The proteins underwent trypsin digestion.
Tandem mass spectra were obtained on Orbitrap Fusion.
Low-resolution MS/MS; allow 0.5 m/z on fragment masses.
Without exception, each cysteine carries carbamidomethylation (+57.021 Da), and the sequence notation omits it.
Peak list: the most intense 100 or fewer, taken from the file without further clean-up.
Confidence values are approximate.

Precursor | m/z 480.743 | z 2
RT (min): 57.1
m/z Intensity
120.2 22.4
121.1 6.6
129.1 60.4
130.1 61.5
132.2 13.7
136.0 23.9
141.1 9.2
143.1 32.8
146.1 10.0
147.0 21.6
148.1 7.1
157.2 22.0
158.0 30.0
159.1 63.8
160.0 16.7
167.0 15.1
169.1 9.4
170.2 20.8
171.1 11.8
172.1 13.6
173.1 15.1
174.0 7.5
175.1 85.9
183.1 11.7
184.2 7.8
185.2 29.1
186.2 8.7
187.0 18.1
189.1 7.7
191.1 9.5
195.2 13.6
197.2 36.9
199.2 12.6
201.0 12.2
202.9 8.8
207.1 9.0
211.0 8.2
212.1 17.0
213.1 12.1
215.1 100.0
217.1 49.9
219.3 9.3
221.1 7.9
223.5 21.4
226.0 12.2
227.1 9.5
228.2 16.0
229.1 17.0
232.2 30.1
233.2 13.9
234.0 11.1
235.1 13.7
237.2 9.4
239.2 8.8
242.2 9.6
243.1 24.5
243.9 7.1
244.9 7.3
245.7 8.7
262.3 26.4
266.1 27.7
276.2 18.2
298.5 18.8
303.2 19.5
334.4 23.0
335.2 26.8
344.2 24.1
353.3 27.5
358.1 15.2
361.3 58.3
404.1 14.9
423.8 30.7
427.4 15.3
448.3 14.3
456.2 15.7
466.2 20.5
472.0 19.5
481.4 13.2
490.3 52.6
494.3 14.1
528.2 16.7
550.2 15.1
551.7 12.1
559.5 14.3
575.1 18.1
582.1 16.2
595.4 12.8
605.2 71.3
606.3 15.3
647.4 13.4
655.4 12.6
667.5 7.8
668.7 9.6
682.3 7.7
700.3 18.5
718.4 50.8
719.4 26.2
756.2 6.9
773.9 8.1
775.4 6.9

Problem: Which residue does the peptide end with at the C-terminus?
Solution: Arginine [R].

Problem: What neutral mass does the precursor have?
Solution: (m/z − 1.00728) × 2 = 959.471 Da.

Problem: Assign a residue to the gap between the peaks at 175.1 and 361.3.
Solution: Observed 186.2, residue mass 186.1, matched to tryptophan (W).

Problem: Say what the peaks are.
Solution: y1 = 175.1; y2 = 361.3; y3 = 490.3; y4 = 605.2; y5 = 718.4; b2 = 243.1; y1-18 = 157.2; y2-17 = 344.2; y5-18 = 700.3; a2 = 215.1; precursor-18(2+) = 472.0; W immonium = 159.1; y4 13C = 606.3; y5 13C = 719.4

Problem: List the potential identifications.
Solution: EILDEWR
Estimated confidence: firm, 99%